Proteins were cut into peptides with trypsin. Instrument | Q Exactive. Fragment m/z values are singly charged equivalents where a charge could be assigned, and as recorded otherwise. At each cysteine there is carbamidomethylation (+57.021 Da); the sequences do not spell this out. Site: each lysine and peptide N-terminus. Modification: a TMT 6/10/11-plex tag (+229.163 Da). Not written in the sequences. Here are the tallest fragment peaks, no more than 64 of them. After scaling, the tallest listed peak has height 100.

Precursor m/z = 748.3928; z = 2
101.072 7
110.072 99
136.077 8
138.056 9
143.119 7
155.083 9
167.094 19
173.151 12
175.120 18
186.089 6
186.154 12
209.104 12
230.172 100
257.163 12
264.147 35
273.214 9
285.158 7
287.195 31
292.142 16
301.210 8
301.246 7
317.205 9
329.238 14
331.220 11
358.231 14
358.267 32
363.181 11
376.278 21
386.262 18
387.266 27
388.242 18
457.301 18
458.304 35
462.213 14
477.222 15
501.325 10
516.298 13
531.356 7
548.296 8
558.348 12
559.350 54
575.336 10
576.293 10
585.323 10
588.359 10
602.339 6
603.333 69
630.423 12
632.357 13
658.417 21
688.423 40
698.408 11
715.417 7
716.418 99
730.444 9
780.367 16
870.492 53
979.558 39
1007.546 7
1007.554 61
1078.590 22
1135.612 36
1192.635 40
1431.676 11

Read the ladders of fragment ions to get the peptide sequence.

The neutral mass of the precursor (m/z 748.3928, 2+) is 1494.771 Da.

From the N-terminus, the b series, with one proton (1.007) as its origin:
b1 331.220: +330.213 = T with the terminal +229.16
b2 388.242: +57.022 = G
b3 516.298: +128.056 = Q
b4 603.333: +87.035 = S
b5 716.418: +113.085 = L/I
b7 870.492: +154.074 = a gap that fits G + P (order open)
b8 1007.546: +137.054 = H
b9 1078.590: +71.044 = A
b10 1135.612: +57.022 = G
b11 1192.635: +57.023 = G
From the last b ion to the whole peptide (MH+ - H2O): 285.13 = a gap that fits E + R, or V + W (order open)

Result: TGQSL<gap 154.074>HAGG<gap 285.13>, incomplete where a mass is shown. L = Leu or Ile.

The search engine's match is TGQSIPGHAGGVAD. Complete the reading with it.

The gap of 154.074 is PG, calculated 154.074.
The gap of 285.13 is VAD, calculated 285.132.
Peptide mass: 1494.763 Da (calculated).

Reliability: probable, 90%
Annotated peaks:
230.172  tag ion
716.418  b5
110.072  immonium H
603.333  b4
870.492  b7
688.423  a5
1192.635  b11
979.558  a8
1135.612  b10
1078.590  b9
388.242  b2
780.367  y9
292.142  int. PGH
477.222  int. PGHAGG
516.298  b3
363.181  int. PGHA
331.220  b1
698.408  b5-H2O
575.336  a4
585.323  b4-H2O
285.158  int. AGGV
101.072  immonium Q
1007.546  b8
186.089  int. AGG